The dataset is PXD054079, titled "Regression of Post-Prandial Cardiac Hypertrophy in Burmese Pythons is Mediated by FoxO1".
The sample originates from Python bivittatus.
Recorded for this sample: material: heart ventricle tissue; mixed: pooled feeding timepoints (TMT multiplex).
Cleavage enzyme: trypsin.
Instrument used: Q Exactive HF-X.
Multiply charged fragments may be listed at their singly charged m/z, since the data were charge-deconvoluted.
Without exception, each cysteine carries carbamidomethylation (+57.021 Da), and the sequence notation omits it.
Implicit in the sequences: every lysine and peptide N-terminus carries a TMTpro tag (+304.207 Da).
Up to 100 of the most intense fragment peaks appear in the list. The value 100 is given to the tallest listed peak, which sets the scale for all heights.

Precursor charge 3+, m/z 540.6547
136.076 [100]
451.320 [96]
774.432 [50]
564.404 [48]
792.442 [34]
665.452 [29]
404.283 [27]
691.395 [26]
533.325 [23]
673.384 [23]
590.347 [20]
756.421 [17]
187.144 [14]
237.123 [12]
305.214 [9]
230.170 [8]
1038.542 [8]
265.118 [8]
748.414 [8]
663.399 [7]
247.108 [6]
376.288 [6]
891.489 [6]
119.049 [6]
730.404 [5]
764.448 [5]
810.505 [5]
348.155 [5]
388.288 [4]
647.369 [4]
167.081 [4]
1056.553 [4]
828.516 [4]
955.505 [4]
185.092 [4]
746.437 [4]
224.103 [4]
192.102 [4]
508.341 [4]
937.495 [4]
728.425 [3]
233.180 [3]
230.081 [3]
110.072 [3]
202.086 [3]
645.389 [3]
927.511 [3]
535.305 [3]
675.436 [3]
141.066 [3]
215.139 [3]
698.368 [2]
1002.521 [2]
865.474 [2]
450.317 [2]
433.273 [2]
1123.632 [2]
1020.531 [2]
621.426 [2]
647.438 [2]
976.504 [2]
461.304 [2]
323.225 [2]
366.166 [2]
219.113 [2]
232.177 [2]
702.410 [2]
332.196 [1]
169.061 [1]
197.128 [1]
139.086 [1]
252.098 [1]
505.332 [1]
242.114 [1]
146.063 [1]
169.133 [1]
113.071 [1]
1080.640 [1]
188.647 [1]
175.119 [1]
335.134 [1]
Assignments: {"136.076": "Y immonium", "451.320": "y1", "774.432": "b5-H2O", "564.404": "y2", "792.442": "b5", "665.452": "y3", "404.283": "b1", "691.395": "b4", "533.325": "b2", "673.384": "b4-H2O", "590.347": "b3", "187.144": "internal TL-CO", "237.123": "internal TY-CO", "305.214": "cleaved tag", "1038.542": "b7-H2O", "265.118": "internal TY", "663.399": "a4", "247.108": "internal TY-H2O", "376.288": "a1", "764.448": "a5", "810.505": "y4-H2O", "348.155": "internal TTY-H2O", "1056.553": "b7", "828.516": "y4", "955.505": "b6", "937.495": "b6-H2O", "927.511": "a6", "215.139": "internal TL", "647.438": "y3-H2O", "366.166": "internal TTY", "197.128": "internal TL-H2O", "505.332": "a2"}
Candidate sequences:
  VEGTTYTLK: 99%
PTMs: only the fixed ones
Chemical formula: C61[13C]14H124N12[15N]4O22
Calculated monoisotopic mass: 1618.9427 Da
Mass error: -0.3 ppm
Share of listed intensity explained: 80%
Bond coverage: 8 of 8
Protein match: Titin (TTN, A0A9F5I8Y1)
Location: 2736-2744
Species: Python bivittatus
Residues whose order the peaks leave open: none